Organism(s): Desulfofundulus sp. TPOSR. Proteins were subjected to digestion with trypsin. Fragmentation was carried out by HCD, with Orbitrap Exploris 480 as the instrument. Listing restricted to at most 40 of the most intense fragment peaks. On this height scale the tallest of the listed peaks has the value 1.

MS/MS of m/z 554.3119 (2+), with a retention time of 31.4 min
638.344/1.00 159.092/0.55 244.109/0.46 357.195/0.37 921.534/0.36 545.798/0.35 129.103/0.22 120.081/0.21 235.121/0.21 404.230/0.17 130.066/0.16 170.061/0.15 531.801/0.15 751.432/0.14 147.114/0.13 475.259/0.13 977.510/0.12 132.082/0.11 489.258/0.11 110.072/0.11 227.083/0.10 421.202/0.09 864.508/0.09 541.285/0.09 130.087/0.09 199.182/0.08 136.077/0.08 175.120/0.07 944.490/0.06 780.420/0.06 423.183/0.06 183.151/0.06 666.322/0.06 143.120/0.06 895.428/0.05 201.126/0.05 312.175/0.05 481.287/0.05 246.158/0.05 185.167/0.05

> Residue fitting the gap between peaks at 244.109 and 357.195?
A residue mass of 113.084, that of leucine or isoleucine (L/I), matches the observed gap of 113.086.

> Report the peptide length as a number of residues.
Length: 9 residues.

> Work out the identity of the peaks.
147.114 [y1 +K], 404.230 [y3 +WA], 541.285 [y4 +H], 638.344 [y5 +P], 751.432 [y6 +I], 864.508 [y7 +L], 921.534 [y8 +G], 244.109 [b2 +WG], 357.195 [b3 +L], 129.103 [y1-18], 130.087 [y1-17], 201.126 [y2-17], 545.798 [precursor-17(2+)], 235.121 [int. PH], 421.202 [int. PHW], 110.072 [immonium H], 159.092 [immonium W]

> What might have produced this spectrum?
#1 WGLIPHWAK (confident)

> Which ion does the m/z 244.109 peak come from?
Peak at m/z 244.109, assigned b2: the first 2 residues (WG), charge 1+.